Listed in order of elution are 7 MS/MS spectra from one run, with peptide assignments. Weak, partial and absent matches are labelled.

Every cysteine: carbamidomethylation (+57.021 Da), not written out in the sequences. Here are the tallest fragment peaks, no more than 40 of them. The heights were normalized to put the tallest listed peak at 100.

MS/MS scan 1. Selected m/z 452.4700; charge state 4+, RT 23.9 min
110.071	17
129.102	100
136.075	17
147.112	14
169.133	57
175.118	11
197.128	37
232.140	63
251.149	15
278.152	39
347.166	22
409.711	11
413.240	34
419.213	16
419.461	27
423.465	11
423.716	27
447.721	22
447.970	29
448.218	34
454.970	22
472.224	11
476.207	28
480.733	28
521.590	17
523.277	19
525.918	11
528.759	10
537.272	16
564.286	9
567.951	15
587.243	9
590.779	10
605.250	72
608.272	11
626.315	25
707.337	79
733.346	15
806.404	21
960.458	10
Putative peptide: DKRPEGYNLKEEDGR at M+1, likely, 80%; DKRPEGYN(deam)LKEEDGR, long shot, 10%
Protein match: Serine/threonine-protein phosphatase 2A 55 kDa regulatory subunit B alpha isoform (PPP2R2A, P63151)
Annotated peaks under the best match:
* 605.250 = y5
* 232.140 = y2
* 448.218 = internal GYNL
* 447.970 = parent-NH3^4+
* 476.207 = y4
* 480.733 = b8^2+
* 423.716 = y14^4+ M+1
* 447.721 = parent-H2O^4+
* 347.166 = y3
* 136.075 = immonium Y
* 521.590 = y13^3+
* 537.272 = b9^2+
* 733.346 = y6
* 423.465 = y14^4+
* 175.118 = y1
* 590.779 = y10^2+
* 960.458 = b8
* 528.759 = b9-NH3^2+
* 564.286 = y14^3+
* 587.243 = y5-H2O

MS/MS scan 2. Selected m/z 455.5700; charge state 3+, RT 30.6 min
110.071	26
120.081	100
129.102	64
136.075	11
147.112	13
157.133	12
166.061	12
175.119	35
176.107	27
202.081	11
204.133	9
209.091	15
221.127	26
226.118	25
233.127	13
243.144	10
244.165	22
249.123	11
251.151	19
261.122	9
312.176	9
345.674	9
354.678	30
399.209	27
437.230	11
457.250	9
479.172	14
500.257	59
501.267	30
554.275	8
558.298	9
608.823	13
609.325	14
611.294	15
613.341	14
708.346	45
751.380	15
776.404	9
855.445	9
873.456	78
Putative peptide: FTNKPYLTSHR at M+1, toss-up, 50%; FTN(deam)KPYLTSHR, toss-up, 40%
Protein match: DNA-binding protein REPIN1 (REPIN1, Q9BWE0)
Annotated peaks under the best match:
* 120.081 = immonium F
* 873.456 = y7
* 500.257 = y4
* 175.119 = y1
* 399.209 = y3
* 110.071 = immonium H
* 221.127 = a2
* 751.380 = b6
* 613.341 = y5
* 609.325 = y10^2+ M+1
* 608.823 = y10^2+
* 233.127 = internal PY-CO
* 437.230 = y7^2+
* 249.123 = b2
* 136.075 = immonium Y
* 243.144 = internal NK
* 312.176 = y2
* 261.122 = internal PY
* 558.298 = y9^2+
* 776.404 = y6
* 855.445 = y7-H2O

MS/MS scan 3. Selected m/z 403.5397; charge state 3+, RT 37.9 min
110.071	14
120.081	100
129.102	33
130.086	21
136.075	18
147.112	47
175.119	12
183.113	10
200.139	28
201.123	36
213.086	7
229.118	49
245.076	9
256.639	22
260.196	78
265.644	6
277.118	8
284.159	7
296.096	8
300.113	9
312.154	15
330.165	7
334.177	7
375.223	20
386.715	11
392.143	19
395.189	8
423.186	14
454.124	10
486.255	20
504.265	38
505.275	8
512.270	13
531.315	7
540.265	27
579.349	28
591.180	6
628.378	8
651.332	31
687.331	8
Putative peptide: VEVTEFEDIK, near certain, 99%
PTMs: none; Theoretical neutral mass: 1207.5972 Da; Intensity explained: 69%
Annotated peaks:
* 120.081 = immonium F
* 260.196 = y2
* 229.118 = b2
* 147.112 = y1
* 504.265 = y4
* 201.123 = a2
* 129.102 = y1-H2O
* 651.332 = y5
* 540.265 = b5-H2O
* 130.086 = y1-NH3
* 375.223 = y3
* 486.255 = y4-H2O
* 392.143 = internal FED
* 312.154 = internal EVT-H2O
* 245.076 = internal ED
* 687.331 = b6-H2O
* 277.118 = internal EF
* 330.165 = internal EVT

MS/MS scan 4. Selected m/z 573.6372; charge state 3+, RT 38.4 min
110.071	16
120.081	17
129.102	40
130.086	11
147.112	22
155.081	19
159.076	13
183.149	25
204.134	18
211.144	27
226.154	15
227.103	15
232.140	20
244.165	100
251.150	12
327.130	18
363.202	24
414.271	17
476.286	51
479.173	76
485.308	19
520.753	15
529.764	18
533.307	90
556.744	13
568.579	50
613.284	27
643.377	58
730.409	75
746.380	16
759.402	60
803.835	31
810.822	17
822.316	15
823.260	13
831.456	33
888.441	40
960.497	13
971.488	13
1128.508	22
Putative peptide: PPPALGPEETSASAGLPK, near certain, 99%
PTMs: none; Theoretical neutral mass: 1717.8887 Da; Intensity explained: 65%; Protein match: Protein SET (SET, Q01105)
Annotated peaks:
* 244.165 = y2
* 533.307 = b6
* 730.409 = y8
* 759.402 = b8
* 643.377 = y7
* 476.286 = b5
* 129.102 = y1-H2O
* 888.441 = b9
* 831.456 = y9
* 211.144 = internal LP
* 183.149 = internal LP-CO
* 363.202 = b4
* 147.112 = y1
* 485.308 = y5
* 155.081 = internal GP
* 414.271 = y4
* 227.103 = internal PE
* 226.154 = y2-H2O
* 960.497 = y10
* 971.488 = b10-H2O
* 159.076 = internal SA
* 130.086 = y1-NH3

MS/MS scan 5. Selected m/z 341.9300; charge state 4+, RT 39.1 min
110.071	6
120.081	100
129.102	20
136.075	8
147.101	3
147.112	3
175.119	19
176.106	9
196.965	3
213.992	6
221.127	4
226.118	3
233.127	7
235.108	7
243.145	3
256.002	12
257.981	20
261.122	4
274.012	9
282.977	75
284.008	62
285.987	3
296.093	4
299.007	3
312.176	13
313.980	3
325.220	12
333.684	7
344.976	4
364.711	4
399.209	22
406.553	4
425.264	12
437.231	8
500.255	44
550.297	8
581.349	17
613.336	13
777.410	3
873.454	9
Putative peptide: FTN(deam)KPYLTSHR, very likely, 95%
PTMs: deamidation on N3; Theoretical neutral mass: 1363.6884 Da; Intensity explained: 45%; Protein match: DNA-binding protein REPIN1 (REPIN1, Q9BWE0)
Annotated peaks:
* 120.081 = immonium F
* 500.255 = y4
* 399.209 = y3
* 175.119 = y1
* 613.336 = y5
* 312.176 = y2
* 873.454 = y7
* 136.075 = immonium Y
* 437.231 = y7^2+
* 233.127 = internal PY-CO
* 110.071 = immonium H
* 406.553 = y10^3+
* 221.127 = a2
* 261.122 = internal PY

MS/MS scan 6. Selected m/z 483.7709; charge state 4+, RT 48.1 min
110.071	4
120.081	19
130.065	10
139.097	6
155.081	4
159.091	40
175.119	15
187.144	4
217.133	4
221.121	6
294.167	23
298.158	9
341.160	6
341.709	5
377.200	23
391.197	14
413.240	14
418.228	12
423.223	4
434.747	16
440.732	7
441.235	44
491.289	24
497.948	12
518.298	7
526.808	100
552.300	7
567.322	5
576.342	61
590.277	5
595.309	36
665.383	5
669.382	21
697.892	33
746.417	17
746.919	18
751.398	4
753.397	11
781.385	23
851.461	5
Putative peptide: RHFPGWVALWLHTRR, near certain, 99%
PTMs: none; Theoretical neutral mass: 1931.0543 Da; Intensity explained: 89%; Protein match: DNA-binding protein REPIN1 (REPIN1, Q9BWE0)
Annotated peaks:
* 526.808 = y8^2+
* 576.342 = y9^2+
* 441.235 = b3
* 159.091 = immonium W
* 595.309 = b5
* 697.892 = y11^2+
* 491.289 = y7^2+
* 294.167 = b2
* 781.385 = b6
* 669.382 = y10^2+
* 120.081 = immonium F
* 746.919 = y12^2+ M+1
* 746.417 = y12^2+
* 434.747 = y6^2+
* 175.119 = y1
* 391.197 = b6^2+
* 413.240 = a3
* 497.948 = y12^3+
* 753.397 = a6
* 298.158 = b5^2+
* 518.298 = y8-NH3^2+
* 440.732 = b7^2+
* 552.300 = y4-NH3
* 221.121 = b3^2+
* 341.160 = internal PGW
* 665.383 = y5-NH3
* 341.709 = y5^2+
* 851.461 = y6-NH3
* 110.071 = immonium H
* 423.223 = b3-H2O
* 155.081 = internal PG

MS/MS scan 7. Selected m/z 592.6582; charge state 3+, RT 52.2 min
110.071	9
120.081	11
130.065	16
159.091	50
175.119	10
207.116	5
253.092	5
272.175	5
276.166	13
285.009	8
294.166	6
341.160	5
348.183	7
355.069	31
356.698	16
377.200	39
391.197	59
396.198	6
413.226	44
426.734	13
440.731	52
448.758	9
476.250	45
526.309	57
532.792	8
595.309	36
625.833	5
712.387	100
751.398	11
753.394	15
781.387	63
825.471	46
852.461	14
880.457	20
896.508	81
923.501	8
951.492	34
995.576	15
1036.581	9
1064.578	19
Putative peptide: RHFPGWVALWLHTR, near certain, 99%
PTMs: none; Theoretical neutral mass: 1774.9532 Da; Intensity explained: 87%; Protein match: DNA-binding protein REPIN1 (REPIN1, Q9BWE0)
Annotated peaks:
* 712.387 = y5
* 896.508 = y7
* 781.387 = b6
* 391.197 = b6^2+
* 526.309 = y4
* 440.731 = b7^2+
* 159.091 = immonium W
* 825.471 = y6
* 476.250 = b8^2+
* 413.226 = y3
* 595.309 = b5
* 951.492 = b8
* 880.457 = b7
* 1064.578 = b9
* 356.698 = y5^2+
* 753.394 = a6
* 995.576 = y8
* 852.461 = a7
* 276.166 = y2
* 120.081 = immonium F
* 175.119 = y1
* 110.071 = immonium H
* 1036.581 = a9
* 448.758 = y7^2+
* 532.792 = b9^2+
* 923.501 = a8
* 348.183 = y5-NH3^2+
* 294.166 = b2
* 396.198 = y3-NH3
* 207.116 = y3^2+
* 341.160 = internal PGW
* 625.833 = b10^2+

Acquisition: The specimen is from Homo sapiens. Cleaved with trypsin. Fragmented by HCD.